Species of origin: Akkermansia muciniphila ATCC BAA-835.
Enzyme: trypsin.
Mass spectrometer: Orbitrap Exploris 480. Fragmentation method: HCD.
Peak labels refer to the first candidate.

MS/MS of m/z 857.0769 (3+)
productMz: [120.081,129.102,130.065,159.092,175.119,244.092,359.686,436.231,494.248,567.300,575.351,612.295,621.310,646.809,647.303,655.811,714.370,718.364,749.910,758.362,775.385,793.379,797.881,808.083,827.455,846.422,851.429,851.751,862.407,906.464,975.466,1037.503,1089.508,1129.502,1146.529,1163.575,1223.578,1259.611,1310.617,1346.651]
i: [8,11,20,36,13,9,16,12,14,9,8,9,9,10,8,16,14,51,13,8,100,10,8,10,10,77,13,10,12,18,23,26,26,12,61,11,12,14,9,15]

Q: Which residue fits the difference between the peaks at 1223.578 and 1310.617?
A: They sit 87.039 apart, and that matches serine (S) (residue mass 87.032).

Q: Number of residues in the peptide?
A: Residue count: 23.

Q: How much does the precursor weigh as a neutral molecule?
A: 2568.209 Da, i.e. (m/z − 1.00728) × 3.

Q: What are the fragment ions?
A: 175.119 [y1], 436.231 [y3], 621.310 [y5], 718.364 [y6], 359.686 [y6++], 775.385 [y7], 846.422 [y8], 975.466 [y9], 1089.508 [y10], 1146.529 [y11], 1259.611 [y12], 1346.651 [y13], 494.248 [b4], 793.379 [b7], 906.464 [b8], 1037.503 [b9], 1223.578 [b10], 612.295 [b10++], 1310.617 [b11], 655.811 [b11++], 797.881 [b14++], 862.407 [b15++], 758.362 [y7-NH3], 1129.502 [y11-NH3], 646.809 [b11-H2O++], 647.303 [b11-NH3++], 244.092 [int(NE)], 120.081 [Imm-F], 159.092 [Imm-W]

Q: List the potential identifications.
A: NKNHPCVIMWSLGNEAGPGQNFR
Match confidence: 99%

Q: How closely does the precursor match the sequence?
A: Compared with the calculated m/z (857.0778), the error amounts to -1.0 ppm.